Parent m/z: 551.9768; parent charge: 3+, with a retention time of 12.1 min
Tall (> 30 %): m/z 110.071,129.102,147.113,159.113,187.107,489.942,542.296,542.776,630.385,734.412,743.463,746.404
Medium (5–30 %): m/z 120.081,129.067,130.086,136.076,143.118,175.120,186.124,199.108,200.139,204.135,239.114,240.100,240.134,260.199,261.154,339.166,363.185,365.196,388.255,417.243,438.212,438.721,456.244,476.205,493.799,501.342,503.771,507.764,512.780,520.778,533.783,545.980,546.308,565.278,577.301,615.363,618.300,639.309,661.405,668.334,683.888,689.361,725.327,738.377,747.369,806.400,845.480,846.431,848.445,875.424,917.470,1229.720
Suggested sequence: SVTHKDDKLEIQLK [99%]
Calculated monoisotopic mass: 1652.9097 Da
Intensity explained: 57%
Residues whose order the peaks leave open: S1-V2, K5-D6, D7-K8
Labelled peaks:
159.113: a2
129.102: y1-18
734.412: y12^2
542.296: y9-18^2
147.113: y1
110.071: immonium H
489.942: y12^3
630.385: y5
743.463: y6
187.107: b2
683.888: y11^2
239.114: internal-TH
130.086: y1-17
493.799: y8^2
668.334: b6
546.308: parent-17^3
615.363: y10^2
545.980: parent-18^3
512.780: b9^2
260.199: y2
501.342: y4
577.301: b10^2
689.361: b12-17^2
503.771: b9-18^2
388.255: y3
1229.720: y10

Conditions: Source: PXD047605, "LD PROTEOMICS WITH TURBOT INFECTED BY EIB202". Biological source: Scophthalmus maximus. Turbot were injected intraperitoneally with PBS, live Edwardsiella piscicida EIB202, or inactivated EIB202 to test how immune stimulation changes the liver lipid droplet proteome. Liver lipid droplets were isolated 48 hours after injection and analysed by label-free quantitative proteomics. Sample conditions: material: liver lipid droplets; time: 48 hours post-injection; treatment: PBS injection (control). Digestion protease: trypsin. Peptides were fragmented with HCD and the spectra were recorded on Q Exactive HF.